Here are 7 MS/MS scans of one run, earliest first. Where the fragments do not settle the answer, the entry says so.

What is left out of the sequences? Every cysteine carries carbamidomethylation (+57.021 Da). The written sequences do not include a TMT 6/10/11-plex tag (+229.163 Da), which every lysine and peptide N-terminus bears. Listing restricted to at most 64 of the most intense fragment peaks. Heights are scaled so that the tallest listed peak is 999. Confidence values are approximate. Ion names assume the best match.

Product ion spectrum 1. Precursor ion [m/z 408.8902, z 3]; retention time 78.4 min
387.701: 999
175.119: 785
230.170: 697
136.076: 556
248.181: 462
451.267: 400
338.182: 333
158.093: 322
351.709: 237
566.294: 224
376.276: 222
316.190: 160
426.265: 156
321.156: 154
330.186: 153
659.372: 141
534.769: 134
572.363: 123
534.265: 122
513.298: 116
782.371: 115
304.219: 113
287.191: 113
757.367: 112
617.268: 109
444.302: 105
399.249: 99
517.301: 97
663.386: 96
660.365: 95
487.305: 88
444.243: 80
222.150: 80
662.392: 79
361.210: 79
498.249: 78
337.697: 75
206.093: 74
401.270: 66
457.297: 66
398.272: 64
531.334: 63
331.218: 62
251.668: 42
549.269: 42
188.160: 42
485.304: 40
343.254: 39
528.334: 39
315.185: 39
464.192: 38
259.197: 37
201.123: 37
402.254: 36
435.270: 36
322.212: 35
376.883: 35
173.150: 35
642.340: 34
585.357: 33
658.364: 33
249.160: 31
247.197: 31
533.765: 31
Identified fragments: y1 175.119, y2 338.182, y3 451.267, y4 566.294, y6 782.371, b1 287.191, b2++ 222.150, b4 659.372, b4++ 330.186, b5++ 387.701, b6++ 444.243, y1-NH3 158.093, y2-NH3 321.156, y4-NH3 549.269, b2-NH3 426.265, b3-NH3 513.298, b4-NH3 642.340, b5-NH3 757.367, a1 259.197, imm(Y) 136.076, whole tag 230.170
Call: GRSEDIYR (almost certain)

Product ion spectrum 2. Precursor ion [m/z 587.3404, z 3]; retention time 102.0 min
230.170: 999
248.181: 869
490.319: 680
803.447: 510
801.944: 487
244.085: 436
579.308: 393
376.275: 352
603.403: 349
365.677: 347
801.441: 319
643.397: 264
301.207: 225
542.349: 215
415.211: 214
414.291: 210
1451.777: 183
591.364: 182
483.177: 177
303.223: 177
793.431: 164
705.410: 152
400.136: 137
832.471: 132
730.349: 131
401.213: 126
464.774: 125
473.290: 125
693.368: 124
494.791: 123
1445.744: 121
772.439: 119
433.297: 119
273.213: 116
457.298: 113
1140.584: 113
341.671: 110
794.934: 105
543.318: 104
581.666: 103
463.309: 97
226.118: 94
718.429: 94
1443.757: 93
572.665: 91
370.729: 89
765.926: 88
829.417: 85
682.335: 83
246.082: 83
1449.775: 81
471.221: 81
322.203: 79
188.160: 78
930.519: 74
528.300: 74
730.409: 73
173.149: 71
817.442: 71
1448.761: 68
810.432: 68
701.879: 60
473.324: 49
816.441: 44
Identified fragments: y1 376.275, y2 490.319, y3 603.403, y4 718.429, y5 832.471, y6++ 494.791, y10++ 730.409, b1 301.207, b2 414.291, b3 542.349, b4 643.397, b5 772.439, b6++ 464.774, b8++ 579.308, y2-NH3 473.290, b8-NH3 1140.584, a1 273.213, p-NH3+++ 581.666, whole tag 230.170
Call: ALQTERNDLNK (almost certain)

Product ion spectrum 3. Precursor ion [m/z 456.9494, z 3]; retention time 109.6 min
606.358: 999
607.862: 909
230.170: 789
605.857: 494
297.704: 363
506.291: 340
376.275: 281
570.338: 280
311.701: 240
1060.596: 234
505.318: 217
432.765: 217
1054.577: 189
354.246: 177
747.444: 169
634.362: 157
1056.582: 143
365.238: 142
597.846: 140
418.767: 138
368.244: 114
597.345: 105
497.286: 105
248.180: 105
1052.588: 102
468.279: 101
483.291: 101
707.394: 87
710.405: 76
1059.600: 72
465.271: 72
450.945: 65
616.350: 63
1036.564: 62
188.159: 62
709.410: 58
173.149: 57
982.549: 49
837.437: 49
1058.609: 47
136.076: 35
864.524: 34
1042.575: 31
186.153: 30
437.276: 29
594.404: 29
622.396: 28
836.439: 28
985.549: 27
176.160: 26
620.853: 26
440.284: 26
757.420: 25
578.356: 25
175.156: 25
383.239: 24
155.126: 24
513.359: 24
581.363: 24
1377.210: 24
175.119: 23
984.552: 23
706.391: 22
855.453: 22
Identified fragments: y1 376.275, y2 505.318, y3 634.362, y4 747.444, b3 622.396, b3++ 311.701, b4++ 368.244, b5 864.524, b5++ 432.765, b6++ 497.286, y3-H2O 616.350, a3 594.404, p-H2O+++ 450.945, whole tag 230.170
Call: RHVLEEK (about even); else RHVELEK (less likely)

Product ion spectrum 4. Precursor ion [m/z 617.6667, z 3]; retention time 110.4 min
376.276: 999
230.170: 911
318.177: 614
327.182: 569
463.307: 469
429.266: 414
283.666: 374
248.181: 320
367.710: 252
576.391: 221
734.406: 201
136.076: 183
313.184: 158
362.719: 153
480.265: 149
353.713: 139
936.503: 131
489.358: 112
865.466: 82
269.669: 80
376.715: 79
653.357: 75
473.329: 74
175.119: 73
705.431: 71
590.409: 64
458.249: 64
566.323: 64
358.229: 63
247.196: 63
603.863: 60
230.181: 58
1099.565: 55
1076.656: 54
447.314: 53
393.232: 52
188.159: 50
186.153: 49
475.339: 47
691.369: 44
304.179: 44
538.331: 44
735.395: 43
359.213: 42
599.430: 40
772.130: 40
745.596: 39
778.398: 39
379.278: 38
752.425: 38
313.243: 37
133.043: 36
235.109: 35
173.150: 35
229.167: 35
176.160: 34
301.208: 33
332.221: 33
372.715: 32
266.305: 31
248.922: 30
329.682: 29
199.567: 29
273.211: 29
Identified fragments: y1 376.276, y2 463.307, y3 576.391, y4 705.431, y5 865.466, y6 936.503, y7 1099.565, b1 301.208, b2 358.229, b3 429.266, b4 566.323, b4++ 283.666, b5 653.357, b5++ 327.182, b6 752.425, b6++ 376.715, b7++ 458.249, b5-H2O++ 318.177, b6-H2O++ 367.710, a1 273.211, a4 538.331, int. YA 235.109, imm(C(cam)) 133.043, imm(Y) 136.076, whole tag 230.170
Call: AGAHSVYACELSK (almost certain)

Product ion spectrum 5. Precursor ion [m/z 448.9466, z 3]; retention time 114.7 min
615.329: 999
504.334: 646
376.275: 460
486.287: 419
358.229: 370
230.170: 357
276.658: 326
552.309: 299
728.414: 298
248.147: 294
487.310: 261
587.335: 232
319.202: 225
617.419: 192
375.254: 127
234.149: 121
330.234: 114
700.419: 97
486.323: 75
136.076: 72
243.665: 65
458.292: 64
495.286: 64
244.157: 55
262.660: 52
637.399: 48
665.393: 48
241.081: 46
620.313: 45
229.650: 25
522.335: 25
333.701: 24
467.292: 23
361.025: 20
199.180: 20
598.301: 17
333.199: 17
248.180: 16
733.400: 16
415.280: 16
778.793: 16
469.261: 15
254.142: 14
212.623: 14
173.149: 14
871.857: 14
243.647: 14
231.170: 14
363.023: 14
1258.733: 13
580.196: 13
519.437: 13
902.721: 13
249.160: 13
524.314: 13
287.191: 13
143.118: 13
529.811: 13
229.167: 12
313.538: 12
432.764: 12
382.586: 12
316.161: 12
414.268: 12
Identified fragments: y1 376.275, y2 504.334, y3 617.419, b1 358.229, b2 486.287, b3 615.329, b4 728.414, y2-H2O 486.323, y2-NH3 487.310, y2-NH3++ 244.157, b2-NH3 469.261, b3-NH3 598.301, a1 330.234, a2 458.292, a3 587.335, a4 700.419, whole tag 230.170
Call: QQELIQK (almost certain)

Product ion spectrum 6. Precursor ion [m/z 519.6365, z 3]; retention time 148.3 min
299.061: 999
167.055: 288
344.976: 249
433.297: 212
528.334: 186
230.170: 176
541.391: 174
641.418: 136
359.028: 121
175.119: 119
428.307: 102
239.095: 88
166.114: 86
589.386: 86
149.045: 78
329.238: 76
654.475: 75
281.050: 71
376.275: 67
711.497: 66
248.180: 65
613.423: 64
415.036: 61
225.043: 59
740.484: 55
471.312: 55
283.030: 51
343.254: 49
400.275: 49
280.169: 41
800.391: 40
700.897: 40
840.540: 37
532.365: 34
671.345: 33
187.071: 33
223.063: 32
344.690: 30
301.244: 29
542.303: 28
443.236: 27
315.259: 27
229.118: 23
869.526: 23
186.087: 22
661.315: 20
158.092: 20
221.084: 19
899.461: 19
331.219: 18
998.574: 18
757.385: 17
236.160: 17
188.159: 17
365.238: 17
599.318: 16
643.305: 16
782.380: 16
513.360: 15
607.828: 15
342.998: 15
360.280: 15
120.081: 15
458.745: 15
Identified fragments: y1 175.119, y2 331.219, y2++ 166.114, y4++ 280.169, y5++ 344.690, y7++ 458.745, y10++ 607.828, b1 343.254, b2 471.312, b3 528.334, b4 641.418, b5 740.484, b6 869.526, b7 998.574, y1-NH3 158.092, y3-NH3 443.236, y4-NH3 542.303, y5-NH3 671.345, y6-NH3 800.391, y7-NH3 899.461, y10-NH3++ 599.318, a1 315.259, a4 613.423, whole tag 230.170
Call: LQGLVEEVERR (almost certain)

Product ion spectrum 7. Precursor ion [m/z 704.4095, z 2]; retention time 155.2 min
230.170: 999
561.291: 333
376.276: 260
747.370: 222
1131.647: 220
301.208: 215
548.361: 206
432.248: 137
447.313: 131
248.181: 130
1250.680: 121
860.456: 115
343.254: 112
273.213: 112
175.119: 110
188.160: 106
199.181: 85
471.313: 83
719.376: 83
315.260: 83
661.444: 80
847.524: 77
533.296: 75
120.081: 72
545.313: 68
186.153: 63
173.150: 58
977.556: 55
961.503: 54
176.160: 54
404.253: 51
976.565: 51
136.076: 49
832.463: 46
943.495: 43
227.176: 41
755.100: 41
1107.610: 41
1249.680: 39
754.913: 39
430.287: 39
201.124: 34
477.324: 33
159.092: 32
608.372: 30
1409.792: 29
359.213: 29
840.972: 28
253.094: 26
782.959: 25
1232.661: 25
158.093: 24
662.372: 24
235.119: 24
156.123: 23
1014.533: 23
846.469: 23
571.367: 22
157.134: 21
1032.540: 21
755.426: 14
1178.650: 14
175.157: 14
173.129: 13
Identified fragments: y1 376.276, y2 447.313, y3 548.361, y4 661.444, y5 847.524, y6 976.565, y7 1107.610, b1 301.208, b2 432.248, b3 561.291, b4 747.370, b5 860.456, b6 961.503, b7 1032.540, y2-NH3 430.287, b6-H2O 943.495, b7-H2O 1014.533, a1 273.213, a2 404.253, a3 533.296, a4 719.376, a5 832.463, imm(W) 159.092, whole tag 230.170
Call: AMEWITAK (almost certain)

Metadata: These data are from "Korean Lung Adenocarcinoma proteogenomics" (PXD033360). organism=Homo sapiens. The sample: material: lung tissue; clinical group: never-smoker lung adenocarcinoma without EGFR or ALK alteration; extract: tryptic peptides, high-pH reversed-phase fraction, global proteome; fraction: 17. The protease used was trypsin. Mass spectrometer: Q Exactive. Fragmentation method: HCD.